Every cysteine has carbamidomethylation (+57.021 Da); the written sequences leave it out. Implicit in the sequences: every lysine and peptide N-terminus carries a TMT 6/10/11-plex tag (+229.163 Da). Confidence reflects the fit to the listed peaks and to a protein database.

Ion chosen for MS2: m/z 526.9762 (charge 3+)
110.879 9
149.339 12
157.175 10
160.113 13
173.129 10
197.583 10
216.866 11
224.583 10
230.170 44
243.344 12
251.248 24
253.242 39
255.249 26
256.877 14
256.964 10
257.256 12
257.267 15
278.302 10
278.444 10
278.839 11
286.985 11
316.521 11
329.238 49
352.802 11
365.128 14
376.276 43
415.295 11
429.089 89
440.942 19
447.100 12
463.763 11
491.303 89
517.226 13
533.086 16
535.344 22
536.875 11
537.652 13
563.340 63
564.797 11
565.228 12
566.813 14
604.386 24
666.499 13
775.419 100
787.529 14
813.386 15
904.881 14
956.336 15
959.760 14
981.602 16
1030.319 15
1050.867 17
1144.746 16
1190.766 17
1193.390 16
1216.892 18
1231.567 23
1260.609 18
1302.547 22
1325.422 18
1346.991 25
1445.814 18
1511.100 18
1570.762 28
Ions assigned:
- 230.170: whole tag
- 329.238: b1
- 376.276: y1
- 491.303: y2
- 535.344: a3
- 563.340: b3
- 604.386: y3
- 775.419: b5
Sequence: VYAPDLSIDK
Match probability: 99%
Modified residues: only the fixed ones
Elemental formula: C67[13C]8H121N13[15N]2O21
Theoretical neutral mass: 1577.9071 Da
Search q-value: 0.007
Protein: Gamma-interferon-inducible lysosomal thiol reductase (A0A3Q2FJI5)
Taxon: Cyprinodon variegatus
Observed mass: 1577.907 Da
Order taken from the database: Y2-A3, P4-D5, L6-S7

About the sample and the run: In terms of species, the sample is from Cyprinodon variegatus. Sample details: run type: fraction series; material: liver; sex: male; TMT mix: 5 ethinyl estradiol 100 ng/L pools and 5 solvent control (DMSO) pools; time: 7 days exposure. Digest: trypsin. The instrument was LTQ Orbitrap Elite.